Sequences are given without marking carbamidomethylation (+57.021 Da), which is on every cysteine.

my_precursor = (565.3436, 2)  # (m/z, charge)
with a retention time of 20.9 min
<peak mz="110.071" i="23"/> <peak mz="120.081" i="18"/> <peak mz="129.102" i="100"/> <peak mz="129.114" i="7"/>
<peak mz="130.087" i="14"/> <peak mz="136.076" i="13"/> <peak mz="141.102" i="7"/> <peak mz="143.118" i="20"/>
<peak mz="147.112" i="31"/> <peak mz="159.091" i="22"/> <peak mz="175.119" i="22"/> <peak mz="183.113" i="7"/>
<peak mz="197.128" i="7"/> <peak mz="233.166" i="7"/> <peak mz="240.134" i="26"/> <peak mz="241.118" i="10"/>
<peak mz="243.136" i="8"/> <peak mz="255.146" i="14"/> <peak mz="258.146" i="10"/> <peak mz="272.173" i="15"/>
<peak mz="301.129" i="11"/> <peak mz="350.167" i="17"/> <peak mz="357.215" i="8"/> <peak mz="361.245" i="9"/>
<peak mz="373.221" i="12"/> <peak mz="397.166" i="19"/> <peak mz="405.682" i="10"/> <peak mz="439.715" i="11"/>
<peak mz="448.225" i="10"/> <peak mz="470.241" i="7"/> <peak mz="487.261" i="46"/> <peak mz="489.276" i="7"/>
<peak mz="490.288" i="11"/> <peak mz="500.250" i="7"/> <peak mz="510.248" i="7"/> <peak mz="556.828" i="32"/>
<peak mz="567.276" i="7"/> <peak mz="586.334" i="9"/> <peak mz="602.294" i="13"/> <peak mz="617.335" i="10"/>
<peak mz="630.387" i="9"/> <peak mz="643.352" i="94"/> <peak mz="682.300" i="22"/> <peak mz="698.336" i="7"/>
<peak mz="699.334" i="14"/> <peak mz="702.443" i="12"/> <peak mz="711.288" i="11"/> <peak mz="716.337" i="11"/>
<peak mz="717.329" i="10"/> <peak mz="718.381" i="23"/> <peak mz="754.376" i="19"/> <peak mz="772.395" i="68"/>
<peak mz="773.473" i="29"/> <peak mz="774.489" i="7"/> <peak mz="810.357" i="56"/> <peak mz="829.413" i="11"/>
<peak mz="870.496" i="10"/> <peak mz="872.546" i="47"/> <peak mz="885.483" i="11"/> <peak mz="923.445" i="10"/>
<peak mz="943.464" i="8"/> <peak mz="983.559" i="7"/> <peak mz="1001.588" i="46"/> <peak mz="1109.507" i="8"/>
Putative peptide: KEVAVLETIK
Confidence in the match: almost certain, 99%
Mods: none; Calculated mass: 1128.6754 Da; Precursor mass error: -2.5 ppm; Explained intensity: 33%; Backbone bonds with an ion: 8 of 9
Fragment ions:
147.112 y1+
361.245 y3+
490.288 y4+
702.443 y6+
773.473 y7+
872.546 y8+
1001.588 y9+
258.146 b2+
357.215 b3+
870.496 b8+
129.102 y1-H2O+
130.087 y1-NH3+
240.134 b2-H2O+
241.118 b2-NH3+
556.828 parent-NH3++
Likely co-fragmented peptide: VCHLGDQLEGVNTPR, 3+, precursor 565.61. Ions: y1+ 175.119, y2+ 272.173, y3+ 373.221, b3+ 397.166, y4+ 487.261, b4+ 510.248, y5+ 586.334, y6+ 643.352, b6+ 682.300, y7+ 772.395, b7+ 810.357, y8+ 885.483, b8+ 923.445, b10+ 1109.507

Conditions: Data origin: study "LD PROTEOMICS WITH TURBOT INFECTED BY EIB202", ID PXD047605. Sample source (organism): Scophthalmus maximus. The sample: material: liver lipid droplets; time: 48 hours post-injection; treatment: PBS injection (control). The proteins were cleaved with trypsin. Measured on Q Exactive HF (HCD).